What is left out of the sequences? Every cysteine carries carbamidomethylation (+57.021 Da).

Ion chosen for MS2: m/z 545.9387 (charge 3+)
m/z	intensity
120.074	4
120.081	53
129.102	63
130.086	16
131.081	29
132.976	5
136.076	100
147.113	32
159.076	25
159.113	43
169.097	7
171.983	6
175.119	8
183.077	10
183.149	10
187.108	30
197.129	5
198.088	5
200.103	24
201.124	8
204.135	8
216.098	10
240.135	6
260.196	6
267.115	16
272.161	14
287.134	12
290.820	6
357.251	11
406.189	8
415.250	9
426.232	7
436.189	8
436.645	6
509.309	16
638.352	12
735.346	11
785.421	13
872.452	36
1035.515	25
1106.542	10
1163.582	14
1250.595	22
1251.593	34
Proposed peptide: VSAQSGAYSFESFKK, probability 99%
PTMs: none; Theoretical neutral mass: 1634.7940 Da; Bond coverage: 9 of 14; Organism: Helicobacter pylori; Residues whose order the peaks leave open: V1-S2, A3-Q4, G6-A7, S12-K14
Labelled peaks:
120.081,immonium F
129.102,y(1)-H2O
130.086,y(1)-NH3
131.081,int(SA-CO)
136.076,immonium Y
147.113,y(1)
159.076,int(SA)
159.113,a(2)
169.097,b(2)-H2O
187.108,b(2)
198.088,int(QS-H2O)
200.103,int(AQ)
216.098,int(QS)
240.135,b(3)-H2O
287.134,int(SAQ)
509.309,y(4)
638.352,y(5)
785.421,y(6)
872.452,y(7)
1035.515,y(8)
1163.582,y(10)
1250.595,y(11)

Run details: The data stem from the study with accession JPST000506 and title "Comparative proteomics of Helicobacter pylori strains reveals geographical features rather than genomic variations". Conditions of this sample: organism: Helicobacter pylori. enzyme=trypsin.